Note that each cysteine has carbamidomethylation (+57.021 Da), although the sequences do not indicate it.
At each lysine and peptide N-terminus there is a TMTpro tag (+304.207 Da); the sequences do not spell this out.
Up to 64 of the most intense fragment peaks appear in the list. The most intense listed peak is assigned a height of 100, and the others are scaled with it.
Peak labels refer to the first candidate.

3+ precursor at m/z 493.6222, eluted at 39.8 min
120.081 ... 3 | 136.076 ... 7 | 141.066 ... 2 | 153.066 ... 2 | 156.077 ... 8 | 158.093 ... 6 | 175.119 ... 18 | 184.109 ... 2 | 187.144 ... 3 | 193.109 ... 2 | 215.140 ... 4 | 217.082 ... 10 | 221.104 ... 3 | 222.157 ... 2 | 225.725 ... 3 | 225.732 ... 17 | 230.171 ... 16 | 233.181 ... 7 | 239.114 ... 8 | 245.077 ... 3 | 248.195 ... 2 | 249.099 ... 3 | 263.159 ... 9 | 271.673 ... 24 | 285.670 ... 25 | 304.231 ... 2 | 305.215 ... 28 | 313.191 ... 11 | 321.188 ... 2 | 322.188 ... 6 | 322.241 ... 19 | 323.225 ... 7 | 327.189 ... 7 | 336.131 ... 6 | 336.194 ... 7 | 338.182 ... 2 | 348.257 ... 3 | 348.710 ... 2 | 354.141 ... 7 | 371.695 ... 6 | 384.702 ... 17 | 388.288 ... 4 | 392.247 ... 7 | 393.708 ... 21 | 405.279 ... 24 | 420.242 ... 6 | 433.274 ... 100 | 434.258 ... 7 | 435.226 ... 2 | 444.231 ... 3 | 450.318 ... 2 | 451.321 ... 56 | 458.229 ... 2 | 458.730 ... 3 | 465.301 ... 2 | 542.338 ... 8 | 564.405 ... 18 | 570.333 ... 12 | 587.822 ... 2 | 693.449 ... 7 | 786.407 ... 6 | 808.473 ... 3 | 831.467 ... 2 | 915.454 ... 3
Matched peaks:
451.321,y1+
564.405,y2+
693.449,y3+
808.473,y4+
433.274,b1+
570.333,b2+
285.670,b2++
336.194,b3++
786.407,b4+
393.708,b4++
915.454,b5+
458.229,b5++
327.189,b3-H2O++
384.702,b4-H2O++
405.279,a1+
542.338,a2+
217.082,TD internal
221.104,HT-H2O internal
239.114,HT internal
245.077,DE internal
336.131,HTD-H2O internal
354.141,HTD internal
305.215,cleaved tag
ID: QHTDEIK, probability 0.99
Modifications: only the fixed ones | Precursor error: +4.2 ppm | Bonds covered: 6 of 6 | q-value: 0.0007 | Protein: Multimerin 2 (Mmrn2, A0A8I6GHU7) | Position in protein: 499-505 | Neutral mass: 1477.845 Da | Order not fixed by the main ion series: none

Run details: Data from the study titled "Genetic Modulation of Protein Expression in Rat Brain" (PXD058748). The sample originates from Rattus norvegicus. Recorded for this sample: material: whole brain. Proteins were subjected to digestion with trypsin. Recorded with HCD fragmentation (instrument: Orbitrap Fusion).